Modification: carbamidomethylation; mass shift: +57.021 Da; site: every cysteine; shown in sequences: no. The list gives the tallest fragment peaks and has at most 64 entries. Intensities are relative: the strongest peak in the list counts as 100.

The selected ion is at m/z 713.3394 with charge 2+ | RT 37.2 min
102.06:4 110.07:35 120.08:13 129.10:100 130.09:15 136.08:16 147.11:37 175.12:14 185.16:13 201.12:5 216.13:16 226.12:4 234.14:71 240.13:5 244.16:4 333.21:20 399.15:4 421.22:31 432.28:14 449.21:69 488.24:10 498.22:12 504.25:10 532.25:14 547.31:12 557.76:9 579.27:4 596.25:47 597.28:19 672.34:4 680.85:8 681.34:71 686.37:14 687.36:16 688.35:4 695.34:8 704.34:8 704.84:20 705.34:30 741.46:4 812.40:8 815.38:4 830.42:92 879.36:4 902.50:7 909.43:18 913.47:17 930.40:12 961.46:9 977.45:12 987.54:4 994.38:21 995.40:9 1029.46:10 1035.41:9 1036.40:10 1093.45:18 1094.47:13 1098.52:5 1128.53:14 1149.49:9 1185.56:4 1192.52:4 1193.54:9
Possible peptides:
* [Gln->pyro-Glu]-QSLHM[Oxidation]PADDVVSK, 0.99
Formula: C60H96N16O22S | Monoisotopic mass: 1424.6606 Da | Mass error: +2.6 ppm | Bonds covered: 8 of 12
Fragment matches:
110.07 immonium H
129.10 y1-H2O
130.09 y1-NH3
147.11 y1
201.12 int. SL
216.13 y2-H2O
234.14 y2
333.21 y3
399.15 int. PADD
421.22 a4
432.28 y4
449.21 b4
498.22 int. PADDV
532.25 b5-CH4SO
547.31 y5
557.76 y10^2
596.25 b5
681.34 precursor-CH4SO^2
830.42 y8
879.36 b8
913.47 y9-CH4SO
977.45 y9
994.38 b9
1029.46 b10-CH4SO
1093.45 b10
1128.53 b11-CH4SO
1192.52 b11

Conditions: The sample derives from Nasonia vitripennis. Digestion of the proteins employed trypsin. Source instrument: Q Exactive HF.